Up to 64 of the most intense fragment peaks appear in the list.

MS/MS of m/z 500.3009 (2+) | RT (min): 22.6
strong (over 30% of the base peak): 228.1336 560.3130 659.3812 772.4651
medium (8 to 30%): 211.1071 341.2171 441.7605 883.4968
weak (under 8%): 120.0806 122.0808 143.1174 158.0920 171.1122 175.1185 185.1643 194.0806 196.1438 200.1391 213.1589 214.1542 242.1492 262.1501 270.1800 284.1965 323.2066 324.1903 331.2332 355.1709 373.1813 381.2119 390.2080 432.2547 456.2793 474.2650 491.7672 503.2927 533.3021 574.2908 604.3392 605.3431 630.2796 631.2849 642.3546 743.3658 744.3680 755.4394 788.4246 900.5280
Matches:
#1 VQLVGIQSR: confident, 99%
Mods: none; Calculated monoisotopic mass: 998.5873 Da; Intensity explained: 87%; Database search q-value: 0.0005; Order not shown by the fragments: none
Peak assignments: int GI-CO = 143.1174; y1-NH3 = 158.0920; int GI = 171.1122; y1 = 175.1185; int LV-CO = 185.1643; a2 = 200.1391; b2-NH3 = 211.1071; int LV = 213.1589; int QL-CO = 214.1542; b2 = 228.1336; int QL = 242.1492; y2 = 262.1501; int LVG = 270.1800; b3-H2O = 323.2066; b3-NH3 = 324.1903; b3 = 341.2171; y3-NH3 = 373.1813; y3 = 390.2080; y8-H2O++ = 441.7605; y4 = 503.2927; y5 = 560.3130; y6-NH3 = 642.3546; y6 = 659.3812; y7-NH3 = 755.4394; y7 = 772.4651; y8-NH3 = 883.4968; y8 = 900.5280

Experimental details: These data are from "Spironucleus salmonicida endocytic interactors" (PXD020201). Taxonomy: Spironucleus salmonicida. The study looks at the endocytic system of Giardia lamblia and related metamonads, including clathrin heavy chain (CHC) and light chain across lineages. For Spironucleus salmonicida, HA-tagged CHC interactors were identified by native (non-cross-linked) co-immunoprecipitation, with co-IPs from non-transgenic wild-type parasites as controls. Experimental condition: extract: native anti-HA co-immunoprecipitation eluate. The protease here was trypsin. Mass spectrometer used: Orbitrap Fusion Lumos.